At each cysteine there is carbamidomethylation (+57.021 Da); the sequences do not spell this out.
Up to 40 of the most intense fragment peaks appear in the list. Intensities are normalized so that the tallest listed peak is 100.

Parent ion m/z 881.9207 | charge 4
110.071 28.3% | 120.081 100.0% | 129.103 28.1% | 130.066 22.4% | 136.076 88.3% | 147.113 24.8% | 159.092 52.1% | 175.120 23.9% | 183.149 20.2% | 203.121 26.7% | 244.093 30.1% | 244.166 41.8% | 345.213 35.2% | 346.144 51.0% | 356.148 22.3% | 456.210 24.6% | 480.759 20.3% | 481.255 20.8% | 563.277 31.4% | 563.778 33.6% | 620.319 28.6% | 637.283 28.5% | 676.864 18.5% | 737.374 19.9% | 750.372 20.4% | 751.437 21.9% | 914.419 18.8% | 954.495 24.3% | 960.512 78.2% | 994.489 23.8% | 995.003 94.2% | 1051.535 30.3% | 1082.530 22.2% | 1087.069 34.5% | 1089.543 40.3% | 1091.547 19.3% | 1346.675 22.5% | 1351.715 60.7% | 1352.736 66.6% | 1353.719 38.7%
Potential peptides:
  VMDLPTQEPALGTTCYASGWGSIEPEEFLTPK: 90%
Modified residues: only the fixed ones | Calculated monoisotopic mass: 3523.6527 Da | Mass error: +0.3 ppm | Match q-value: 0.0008 | Protein match: Prostate-specific antigen (KLK3, P07288) | Position in protein: 138-169 | Taxon: Homo sapiens | Stretches of unproven order: V1-D3, L4-E8, P9-A10, L11-W20, G21-I23, P25-L29
Labelled peaks: 120.081 [imm F]; 129.103 [y(1)-H2O+]; 136.076 [imm Y]; 147.113 [y(1)+]; 159.092 [imm W]; 203.121 [a(2)+]; 244.166 [y(2)+]; 345.213 [y(3)+]; 346.144 [b(3)+]; 356.148 [internal EPE]; 456.210 [internal PTQE]; 480.759 [y(8)++]; 914.419 [b(8)+]; 960.512 [y(8)+]; 1082.530 [b(10)+]; 1089.543 [y(9)+]; 1346.675 [y(12)+]

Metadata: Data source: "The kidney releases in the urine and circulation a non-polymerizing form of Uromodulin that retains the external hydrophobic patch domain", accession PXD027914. The sample is from Homo sapiens. Sample details: material: urine; method: Orbitrap Exploris 480, FAIMS 3 compensation voltages, 180 min gradient. The protein sample was treated with trypsin for digestion. Acquired with HCD fragmentation.